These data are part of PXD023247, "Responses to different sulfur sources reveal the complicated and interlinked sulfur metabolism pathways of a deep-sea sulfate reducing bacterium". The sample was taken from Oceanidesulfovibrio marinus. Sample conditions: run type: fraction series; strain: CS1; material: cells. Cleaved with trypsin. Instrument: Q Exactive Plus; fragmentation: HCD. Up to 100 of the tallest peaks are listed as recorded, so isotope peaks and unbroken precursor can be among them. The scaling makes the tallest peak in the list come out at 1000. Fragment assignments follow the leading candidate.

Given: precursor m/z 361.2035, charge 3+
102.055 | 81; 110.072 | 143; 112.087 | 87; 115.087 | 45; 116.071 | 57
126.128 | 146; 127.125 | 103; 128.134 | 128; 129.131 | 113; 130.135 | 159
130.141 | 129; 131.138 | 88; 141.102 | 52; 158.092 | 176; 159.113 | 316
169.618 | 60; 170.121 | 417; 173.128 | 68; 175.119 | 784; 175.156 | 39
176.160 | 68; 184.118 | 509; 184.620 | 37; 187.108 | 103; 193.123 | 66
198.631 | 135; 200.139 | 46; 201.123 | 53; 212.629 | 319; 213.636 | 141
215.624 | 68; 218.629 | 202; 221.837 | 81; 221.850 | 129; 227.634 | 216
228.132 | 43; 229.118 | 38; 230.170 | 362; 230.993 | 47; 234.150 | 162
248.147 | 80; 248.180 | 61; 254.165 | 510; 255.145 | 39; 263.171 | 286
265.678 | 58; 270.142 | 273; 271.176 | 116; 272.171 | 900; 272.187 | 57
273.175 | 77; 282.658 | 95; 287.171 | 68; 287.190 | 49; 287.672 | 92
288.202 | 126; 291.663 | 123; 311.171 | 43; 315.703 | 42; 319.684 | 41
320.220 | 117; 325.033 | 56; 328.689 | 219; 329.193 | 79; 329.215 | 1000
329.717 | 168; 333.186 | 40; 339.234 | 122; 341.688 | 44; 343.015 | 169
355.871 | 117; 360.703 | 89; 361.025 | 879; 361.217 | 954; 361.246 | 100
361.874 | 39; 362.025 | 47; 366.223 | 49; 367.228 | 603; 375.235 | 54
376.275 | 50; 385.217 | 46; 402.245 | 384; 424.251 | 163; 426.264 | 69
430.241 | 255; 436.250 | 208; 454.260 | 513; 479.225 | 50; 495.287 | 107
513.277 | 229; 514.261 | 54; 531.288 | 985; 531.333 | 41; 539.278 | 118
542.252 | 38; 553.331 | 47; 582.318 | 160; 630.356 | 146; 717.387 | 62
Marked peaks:
mz,ion
175.12,y1
272.17,y2
367.23,b1
184.12,b1(2+)
424.25,b2
212.63,b2(2+)
495.29,b3
248.15,b3(2+)
582.32,b4
291.66,b4(2+)
158.09,y1-17
255.15,y2-17
282.66,b4-18(2+)
339.23,a1
110.07,imm(H)
112.09,imm(R-17)
230.17,whole tag
126.13,tag reporter
127.13,tag reporter
128.13,tag reporter
129.13,tag reporter
130.14,tag reporter
130.14,tag reporter
131.14,tag reporter
184.62,b1(2+) iso1
273.18,y2 iso1
Assignment: (+229.16)-HGASLDPR, probability 95%
Mods: a TMT 6/10/11-plex tag on the N-terminus; Formula: C43[13C]4H77N14[15N]O14; Monoisotopic mass: 1080.5879 Da; Error: +0.7 ppm; Measured neutral mass: 1080.589 Da; Order not shown by the fragments: L5-D6
Probably co-isolated: (+229.16)-HSVENLR [z=3] - y2 288.20, y3 402.25, b2 454.26, y4 531.29, b3 553.33, y5 630.36, y6 717.39